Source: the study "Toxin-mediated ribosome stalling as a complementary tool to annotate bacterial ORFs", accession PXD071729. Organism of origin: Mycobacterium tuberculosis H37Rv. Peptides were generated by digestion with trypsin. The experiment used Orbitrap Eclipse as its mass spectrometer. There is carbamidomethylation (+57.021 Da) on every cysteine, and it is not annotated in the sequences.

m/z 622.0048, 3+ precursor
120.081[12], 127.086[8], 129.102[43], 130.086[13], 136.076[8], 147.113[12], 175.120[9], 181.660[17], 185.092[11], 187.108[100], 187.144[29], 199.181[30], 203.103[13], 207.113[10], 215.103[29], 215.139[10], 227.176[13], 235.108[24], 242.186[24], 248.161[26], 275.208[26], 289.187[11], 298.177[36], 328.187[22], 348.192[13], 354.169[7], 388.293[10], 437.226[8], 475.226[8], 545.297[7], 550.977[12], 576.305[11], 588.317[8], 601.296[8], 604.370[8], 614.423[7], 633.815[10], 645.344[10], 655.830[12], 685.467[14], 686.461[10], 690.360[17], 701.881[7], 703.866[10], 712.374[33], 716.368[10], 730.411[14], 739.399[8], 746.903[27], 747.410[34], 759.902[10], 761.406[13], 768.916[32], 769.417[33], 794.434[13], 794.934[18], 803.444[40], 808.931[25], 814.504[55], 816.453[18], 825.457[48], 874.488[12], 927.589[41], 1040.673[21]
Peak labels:
- y(1), 147.113
- y(2), 248.161
- y(12)^2+, 655.830
- y(13)^2+, 712.374
- y(14)^2+, 768.916
- y(15)^2+, 825.457
- b(2), 215.103
- b(3), 328.187
- y(1)-18, 129.102
- y(1)-17, 130.086
- y(13)-17^2+, 703.866
- y(14)-18^2+, 759.902
- y(15)-18^2+, 816.453
- a(2), 187.108
- internal VTP, 298.177
- y(14)^2+ M+1, 769.417
Top hit: DVLLLDVTPLSLGIETK with a calcium ion in place of two protons (+37.947 Da); the site is not settled
Assignment confidence: toss-up, 40%